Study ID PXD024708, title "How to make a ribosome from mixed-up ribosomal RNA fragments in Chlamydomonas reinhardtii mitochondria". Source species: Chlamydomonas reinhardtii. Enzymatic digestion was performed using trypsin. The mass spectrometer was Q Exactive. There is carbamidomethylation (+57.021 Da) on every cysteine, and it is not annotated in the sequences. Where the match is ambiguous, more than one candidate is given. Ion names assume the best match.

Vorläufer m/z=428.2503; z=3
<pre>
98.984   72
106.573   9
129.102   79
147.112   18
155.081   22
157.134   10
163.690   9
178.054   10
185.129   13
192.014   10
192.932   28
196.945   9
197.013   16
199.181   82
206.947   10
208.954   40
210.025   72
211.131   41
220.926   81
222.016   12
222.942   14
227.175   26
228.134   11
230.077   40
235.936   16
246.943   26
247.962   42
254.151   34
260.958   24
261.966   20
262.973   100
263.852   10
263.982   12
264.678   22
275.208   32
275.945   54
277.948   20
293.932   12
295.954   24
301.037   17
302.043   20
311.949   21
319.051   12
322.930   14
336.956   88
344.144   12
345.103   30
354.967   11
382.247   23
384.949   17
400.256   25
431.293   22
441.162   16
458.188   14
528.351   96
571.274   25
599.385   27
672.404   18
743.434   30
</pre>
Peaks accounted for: [(129.102, "y1-H2O"), (147.112, "y1"), (199.181, "a2"), (227.175, "b2"), (254.151, "PGV internal"), (264.678, "y5²⁺"), (275.208, "y2"), (344.144, "DDL internal"), (345.103, "NDD internal"), (382.247, "PGVK internal"), (431.293, "y4"), (458.188, "LNDD internal"), (528.351, "y5"), (571.274, "b5"), (599.385, "y6")]
Proposed sequence: LLNDDLAPGVKK (99%)
PTMs: none | Chemical formula: C57H99N15O18 | Intensity explained: 32% | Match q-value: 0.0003 | Source protein: Large ribosomal subunit protein bL25 beta domain-containing protein (CHLRE_02g081450v5, A0A2K3E0K7) | Location: 286-297 | Taxon: Chlamydomonas reinhardtii | Residues whose order the peaks leave open: N3-D5, G9-V10